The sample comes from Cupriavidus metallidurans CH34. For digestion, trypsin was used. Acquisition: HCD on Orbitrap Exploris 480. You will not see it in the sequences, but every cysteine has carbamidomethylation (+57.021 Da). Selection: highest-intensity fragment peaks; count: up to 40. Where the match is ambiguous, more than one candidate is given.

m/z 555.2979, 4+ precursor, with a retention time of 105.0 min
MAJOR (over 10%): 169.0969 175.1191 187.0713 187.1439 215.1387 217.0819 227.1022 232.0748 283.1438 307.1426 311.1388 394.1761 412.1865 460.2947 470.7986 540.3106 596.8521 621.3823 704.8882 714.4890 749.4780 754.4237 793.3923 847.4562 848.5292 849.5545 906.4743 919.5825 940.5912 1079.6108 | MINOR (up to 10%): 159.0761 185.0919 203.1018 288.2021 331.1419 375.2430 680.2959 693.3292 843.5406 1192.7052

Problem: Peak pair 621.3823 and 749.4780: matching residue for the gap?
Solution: A difference of 128.0957 is observed; it matches lysine (K), residue mass 128.0950.

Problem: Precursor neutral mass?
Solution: 2217.162 Da, obtained as 4 × (m/z − 1.00728).

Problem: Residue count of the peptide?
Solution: It contains 19 residues.

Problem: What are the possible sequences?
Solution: YFTIGEVSELCAVKPHVLR
Reliability: confident

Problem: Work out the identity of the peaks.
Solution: 159.0761 -> internal GE-CO | 175.1191 -> y1 | 187.0713 -> internal GE | 187.1439 -> internal TI-CO | 215.1387 -> internal TI | 217.0819 -> internal SE | 232.0748 -> internal CA | 283.1438 -> a2 | 288.2021 -> y2 | 311.1388 -> b2 | 331.1419 -> internal CAV | 375.2430 -> y6 2+ | 394.1761 -> b3-H2O | 412.1865 -> b3 | 460.2947 -> y8 2+ | 540.3106 -> y9 2+ | 596.8521 -> y10 2+ | 621.3823 -> y5 | 693.3292 -> b6-H2O | 704.8882 -> y12 2+ | 749.4780 -> y6 | 754.4237 -> y13 2+ | 847.4562 -> y15 2+ | 919.5825 -> y8 | 1079.6108 -> y9 | 1192.7052 -> y10

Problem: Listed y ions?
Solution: y1, y2, y5, y6, y8, y9, y10, y12, y13 and y15.

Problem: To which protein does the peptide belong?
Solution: Transcriptional regulator, MerR family (Rmet_1167, Q1LP73), residues 19 to 37.

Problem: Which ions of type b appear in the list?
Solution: b2 and b3.